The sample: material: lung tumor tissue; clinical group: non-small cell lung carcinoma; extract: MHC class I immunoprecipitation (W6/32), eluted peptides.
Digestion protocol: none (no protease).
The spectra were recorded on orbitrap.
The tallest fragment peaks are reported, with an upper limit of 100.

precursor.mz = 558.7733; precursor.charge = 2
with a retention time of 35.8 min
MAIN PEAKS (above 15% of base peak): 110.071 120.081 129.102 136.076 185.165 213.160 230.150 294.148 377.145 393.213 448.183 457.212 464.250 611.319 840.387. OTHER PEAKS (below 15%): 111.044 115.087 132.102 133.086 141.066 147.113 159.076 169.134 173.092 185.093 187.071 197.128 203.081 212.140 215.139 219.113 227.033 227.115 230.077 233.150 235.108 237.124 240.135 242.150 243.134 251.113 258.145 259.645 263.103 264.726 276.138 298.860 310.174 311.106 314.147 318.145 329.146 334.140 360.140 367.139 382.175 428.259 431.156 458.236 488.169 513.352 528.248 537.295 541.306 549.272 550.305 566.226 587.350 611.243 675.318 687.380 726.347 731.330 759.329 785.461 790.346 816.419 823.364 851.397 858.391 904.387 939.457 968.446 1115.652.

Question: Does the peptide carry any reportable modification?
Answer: Yes. To be listed: oxidation on M8.

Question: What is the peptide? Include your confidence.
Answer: IVNDFAYM[Oxidation]K
Posterior probability: 99%

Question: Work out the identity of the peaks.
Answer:
120.081: imm. F
129.102: y1-H2O
136.076: imm. Y
147.113: y1
185.165: a2
213.160: b2
230.150: y2-CH4SO
276.138: y2-H2O
294.148: y2
310.174: b3-NH3
329.146: int VND
334.140: int DFA
377.145: int NDF
382.175: int FAY
393.213: y3-CH4SO
448.183: int NDFA
457.212: y3
464.250: y4-CH4SO
528.248: y4
611.319: y5-CH4SO
675.318: y5
726.347: y6-CH4SO
790.346: y6
840.387: y7-CH4SO
904.387: y7
939.457: y8-CH4SO

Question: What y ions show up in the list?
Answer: y1, y2, y3, y4, y5, y6 and y7.

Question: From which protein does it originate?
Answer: Transmembrane emp24 domain-containing protein 10 (TMED10, P49755), residues 161 to 169.

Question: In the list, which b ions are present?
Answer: b2.

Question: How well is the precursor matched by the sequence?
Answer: Theoretical m/z = 558.7733, thus error = -0.1 ppm.